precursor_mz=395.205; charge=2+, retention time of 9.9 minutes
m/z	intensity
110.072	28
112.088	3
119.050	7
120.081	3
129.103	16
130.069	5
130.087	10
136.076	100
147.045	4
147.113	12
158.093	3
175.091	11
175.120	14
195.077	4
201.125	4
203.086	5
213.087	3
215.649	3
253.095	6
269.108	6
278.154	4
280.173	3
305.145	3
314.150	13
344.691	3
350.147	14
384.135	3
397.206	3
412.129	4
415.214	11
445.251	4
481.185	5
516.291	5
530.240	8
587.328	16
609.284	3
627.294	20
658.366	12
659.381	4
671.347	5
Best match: MAAANGVR (confidence 99%)
Modified residues: none
Calculated monoisotopic mass: 788.3963 Da
Share of listed intensity explained: 19%
Bonds covered: 5 of 7
Measured neutral mass: 788.395 Da
Assigned peaks:
175.120: y1 +R
445.251: y4 +NGV
516.291: y5 +A
587.328: y6 +A
658.366: y7 +A
203.086: b2 +MA
158.093: y1-NH3
175.091: a2
112.088: imm R-NH3

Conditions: The digesting enzyme was trypsin. The technique used to fragment the peptides was HCD.